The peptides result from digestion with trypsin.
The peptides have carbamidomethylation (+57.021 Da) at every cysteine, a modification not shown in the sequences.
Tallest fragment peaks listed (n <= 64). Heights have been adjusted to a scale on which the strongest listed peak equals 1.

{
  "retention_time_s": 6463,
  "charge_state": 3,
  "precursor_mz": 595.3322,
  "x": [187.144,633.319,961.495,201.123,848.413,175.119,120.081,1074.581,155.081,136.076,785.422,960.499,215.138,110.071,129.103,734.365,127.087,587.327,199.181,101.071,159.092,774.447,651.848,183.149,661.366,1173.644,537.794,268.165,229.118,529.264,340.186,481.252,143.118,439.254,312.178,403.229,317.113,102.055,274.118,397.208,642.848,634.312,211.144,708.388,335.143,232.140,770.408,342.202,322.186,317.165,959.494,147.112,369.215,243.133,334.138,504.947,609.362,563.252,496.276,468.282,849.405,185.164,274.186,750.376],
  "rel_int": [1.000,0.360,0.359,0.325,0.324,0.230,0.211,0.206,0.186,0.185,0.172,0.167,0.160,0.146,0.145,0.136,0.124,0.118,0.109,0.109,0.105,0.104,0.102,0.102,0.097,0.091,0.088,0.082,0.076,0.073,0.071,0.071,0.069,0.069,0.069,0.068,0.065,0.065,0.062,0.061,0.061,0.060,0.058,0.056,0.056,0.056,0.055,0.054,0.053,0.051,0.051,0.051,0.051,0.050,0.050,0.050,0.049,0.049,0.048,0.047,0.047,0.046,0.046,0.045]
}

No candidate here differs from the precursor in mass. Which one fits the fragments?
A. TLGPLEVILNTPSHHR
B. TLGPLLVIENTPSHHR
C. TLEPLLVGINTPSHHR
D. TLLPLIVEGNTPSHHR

Answer: A
Matching the b and y ions to the spectrum gives 17 for A, 11 for B, 10 for C and 8 for D.

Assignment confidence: almost certain, 99%
What each peak is:
| m/z | ion |
|---|---|
| 102.055 | imm E |
| 110.071 | imm H |
| 127.087 | int. GP-CO |
| 155.081 | int. GP |
| 175.119 | y1 |
| 183.149 | int. PL-CO |
| 187.144 | a2 |
| 201.123 | int. EV-CO |
| 211.144 | int. PL |
| 215.138 | b2 |
| 229.118 | int. EV |
| 243.133 | int. LE |
| 268.165 | int. LGP |
| 312.178 | y2 |
| 317.165 | y5++ |
| 340.186 | int. PLE |
| 342.202 | int. LEV |
| 369.215 | b4 |
| 397.208 | int. GPLE |
| 439.254 | int. PLEV |
| 481.252 | y8++ |
| 504.947 | y13+++ |
| 537.794 | y9++ |
| 587.327 | y10++ |
| 633.319 | y5 |
| 642.848 | y11-H2O++ |
| 651.848 | y11++ |
| 708.388 | y12++ |
| 734.365 | y6 |
| 785.422 | y14++ |
| 848.413 | y7 |
| 961.495 | y8 |
| 1074.581 | y9 |
| 1173.644 | y10 |